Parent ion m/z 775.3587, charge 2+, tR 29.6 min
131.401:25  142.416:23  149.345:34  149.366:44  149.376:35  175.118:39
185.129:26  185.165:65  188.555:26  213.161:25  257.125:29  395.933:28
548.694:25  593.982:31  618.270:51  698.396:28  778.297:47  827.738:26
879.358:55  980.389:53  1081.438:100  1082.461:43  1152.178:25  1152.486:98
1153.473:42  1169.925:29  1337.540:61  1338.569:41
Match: LVGQATTTC[+57.0215]PEGC[+57.0215]R
Match confidence: firm, 99%
Modified residues: carbamidomethylation on C9 and carbamidomethylation on C13 | Calculated mass: 1548.7025 Da | Share of listed intensity explained: 54% | Bonds covered: 8 of 13 | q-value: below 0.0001 | Residues whose order the peaks leave open: L1-V2, G3-Q4, P10-C13
Assigned peaks: 175.12 = y1, 185.17 = a2, 213.16 = b2, 257.13 = int GQA, 618.27 = y5, 778.30 = y6, 879.36 = y7, 980.39 = y8, 1081.44 = y9, 1152.49 = y10, 1337.54 = y12

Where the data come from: Material from Homo sapiens was analysed. Experimental condition: strain: OSU-CLL; material: cells; treatment: alkyne-tagged analog 19; time: 2 h; extract: click-chemistry biotin azide streptavidin pull-down, tryptic digest. The proteins underwent trypsin digestion. The instrument was Orbitrap Fusion Lumos, and the fragmentation method was HCD.